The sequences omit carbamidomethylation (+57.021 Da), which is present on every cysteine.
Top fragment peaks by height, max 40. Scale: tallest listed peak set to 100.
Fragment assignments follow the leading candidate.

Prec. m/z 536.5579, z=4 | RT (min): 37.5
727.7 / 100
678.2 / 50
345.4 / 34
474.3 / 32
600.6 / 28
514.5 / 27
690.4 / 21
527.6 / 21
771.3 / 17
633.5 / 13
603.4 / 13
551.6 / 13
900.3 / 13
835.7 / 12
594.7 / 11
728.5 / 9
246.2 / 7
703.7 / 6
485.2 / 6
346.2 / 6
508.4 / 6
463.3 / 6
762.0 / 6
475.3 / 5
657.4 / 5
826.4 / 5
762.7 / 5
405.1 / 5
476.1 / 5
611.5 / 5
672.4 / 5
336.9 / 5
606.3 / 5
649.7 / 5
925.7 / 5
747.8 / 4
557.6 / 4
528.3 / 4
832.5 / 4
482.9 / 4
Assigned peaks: y2 +AR at 246.2, y3 +V at 345.4, y4 +E at 474.3, y5 +E at 603.4, y6 +S at 690.4, b12++ at 649.7, b13++ +G at 678.2, b14++ +V at 727.7, b15++ +S at 771.3, b15+++ at 514.5, b16++ +E at 835.7, b18+++ +EV at 633.5, y6-H2O at 672.4, b15-H2O++ at 762.0, b17+++ or y17-H2O+++ at 600.6, b17++ or y17-H2O++ at 900.3, y4 13C at 475.3
Candidate: VVKPGKVLFEISGVSEEVAR
Probability correct: 99%
Molecular formula: C97H163N25O29 | Precursor error: -1.1 ppm | Explained intensity: 72% | Cleavages seen: 7 of 19 | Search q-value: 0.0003 | Source protein: Large ribosomal subunit protein uL16 (rplP, P14577) | Position in protein: 96-115 | Measured neutral mass: 2142.202 Da

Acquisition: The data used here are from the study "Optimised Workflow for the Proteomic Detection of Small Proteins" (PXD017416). The material is from Bacillus subtilis subsp. subtilis str. 168. Sample conditions: strain: 168 trp+; material: cells (intracellular proteins); extract: Arg-C digest; method: LTQ Orbitrap Elite, CID. Fragmentation by CID. Fragment masses are of low resolution, good to about 0.5 m/z.